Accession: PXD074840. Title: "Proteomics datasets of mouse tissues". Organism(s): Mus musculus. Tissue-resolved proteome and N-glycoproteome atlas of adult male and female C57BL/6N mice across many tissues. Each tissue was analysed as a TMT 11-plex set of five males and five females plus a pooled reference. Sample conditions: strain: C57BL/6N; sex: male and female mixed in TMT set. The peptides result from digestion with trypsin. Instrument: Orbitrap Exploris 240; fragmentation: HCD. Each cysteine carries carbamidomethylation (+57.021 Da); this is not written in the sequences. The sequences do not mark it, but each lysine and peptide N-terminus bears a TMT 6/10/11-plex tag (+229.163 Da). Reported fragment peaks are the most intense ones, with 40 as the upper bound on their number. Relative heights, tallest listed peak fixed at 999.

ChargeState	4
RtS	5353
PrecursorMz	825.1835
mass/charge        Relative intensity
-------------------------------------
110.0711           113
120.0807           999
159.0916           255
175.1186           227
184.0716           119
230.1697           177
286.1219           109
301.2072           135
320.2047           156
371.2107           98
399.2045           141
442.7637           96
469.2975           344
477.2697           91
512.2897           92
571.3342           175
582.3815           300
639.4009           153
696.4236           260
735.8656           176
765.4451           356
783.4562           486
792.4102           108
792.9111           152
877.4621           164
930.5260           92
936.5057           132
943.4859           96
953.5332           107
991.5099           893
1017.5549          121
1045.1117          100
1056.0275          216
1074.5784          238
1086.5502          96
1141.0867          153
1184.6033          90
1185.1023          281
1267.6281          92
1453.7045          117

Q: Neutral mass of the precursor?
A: In daltons, 3296.705, from (m/z − 1.00728) × 4.

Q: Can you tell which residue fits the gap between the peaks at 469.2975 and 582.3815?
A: The residue mass of leucine or isoleucine (L/I) is 113.0841, which matches the gap of 113.0840.

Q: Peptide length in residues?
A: 28 residues long.

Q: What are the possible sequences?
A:
1. APALGGSFSGLEPMGLLWAMEPERPLWR (confidence 0.99)

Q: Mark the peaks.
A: 175.1186 = y1+, 571.3342 = y4+, 953.5332 = y7+, 477.2697 = y7++, 735.8656 = y11++, 792.4102 = y12++, 877.4621 = y14++, 991.5099 = y16++, 1056.0275 = y17++, 1141.0867 = y19++, 1184.6033 = y20++, 301.2072 = b1+, 469.2975 = b3+, 582.3815 = b4+, 639.4009 = b5+, 696.4236 = b6+, 783.4562 = b7+, 930.5260 = b8+, 1017.5549 = b9+, 1074.5784 = b10+, 936.5057 = y7-NH3+, 1267.6281 = y10-NH3+, 1453.7045 = y11-NH3+, 765.4451 = b7-H2O+, 286.1219 = internal-PMG, 371.2107 = internal-LWA, 399.2045 = internal-PMGL, 512.2897 = internal-PMGLL, 120.0807 = imm. F, 159.0916 = imm. W, 230.1697 = intact tag, 792.9111 = y12++ M+1

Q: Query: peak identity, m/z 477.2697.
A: m/z 477.2697 is due to y7++, that is, the last 7 residues (PERPLWR), charge 2+.

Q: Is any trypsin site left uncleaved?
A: It has none.